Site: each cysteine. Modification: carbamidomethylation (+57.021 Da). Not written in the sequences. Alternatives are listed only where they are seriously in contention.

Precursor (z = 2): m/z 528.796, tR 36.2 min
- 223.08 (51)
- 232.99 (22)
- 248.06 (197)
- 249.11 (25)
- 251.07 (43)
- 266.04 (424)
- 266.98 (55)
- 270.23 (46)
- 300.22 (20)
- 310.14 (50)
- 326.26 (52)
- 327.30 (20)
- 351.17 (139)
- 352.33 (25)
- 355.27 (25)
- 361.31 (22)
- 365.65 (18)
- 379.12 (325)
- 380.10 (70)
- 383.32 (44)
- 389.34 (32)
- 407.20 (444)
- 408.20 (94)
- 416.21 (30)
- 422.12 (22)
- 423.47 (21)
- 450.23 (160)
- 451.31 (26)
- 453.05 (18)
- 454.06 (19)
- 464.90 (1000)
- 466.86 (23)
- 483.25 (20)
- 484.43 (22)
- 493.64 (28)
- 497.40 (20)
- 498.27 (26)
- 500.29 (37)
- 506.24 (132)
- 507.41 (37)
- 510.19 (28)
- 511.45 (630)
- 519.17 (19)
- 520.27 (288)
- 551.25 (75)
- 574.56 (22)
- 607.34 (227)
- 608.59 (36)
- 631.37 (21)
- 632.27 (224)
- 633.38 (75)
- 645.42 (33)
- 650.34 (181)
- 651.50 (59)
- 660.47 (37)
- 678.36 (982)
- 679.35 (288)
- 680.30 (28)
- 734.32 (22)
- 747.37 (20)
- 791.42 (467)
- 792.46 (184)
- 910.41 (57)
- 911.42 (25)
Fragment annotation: 248.06 -> b3-18; 266.04 -> b3; 310.14 -> y2; 351.17 -> a4; 379.12 -> b4; 380.10 -> b4 M+1; 407.20 -> y3; 408.20 -> y3 M+1; 450.23 -> b5; 451.31 -> b5 M+1; 464.90 -> y8^2; 500.29 -> y9^2; 506.24 -> y4; 507.41 -> y4 M+1; 551.25 -> b6; 607.34 -> y5; 632.27 -> b7-18; 633.38 -> b7-18 M+1; 650.34 -> b7; 651.50 -> b7 M+1; 678.36 -> y6; 679.35 -> y6 M+1; 747.37 -> b8; 791.42 -> y7; 792.46 -> y7 M+1; 910.41 -> b9
Proposed sequence: GAHIATVPYK
Match probability: 99%
Calculated monoisotopic mass: 1055.5764 Da
Bonds covered: 9 of 9
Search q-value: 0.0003
Taxon: Thermaerobacillus caldiproteolyticus
Measured neutral mass: 1055.577 Da

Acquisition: The biological material was derived from Thermaerobacillus caldiproteolyticus. Conditions of this sample: strain: 1A02591; material: culture supernatant (secretome); medium: casein medium (0.3% casein, 0.2% yeast extract, artificial seawater, pH 7.5); time: 12 h growth at 55°C; extract: TCA/acetone precipitated proteins, trypsin digest; genome: JAEILW000000000. Peptides were generated by digestion with trypsin. Data were collected with CID fragmentation on LTQ Orbitrap Elite. The fragment scans are low resolution (about ±0.5 m/z).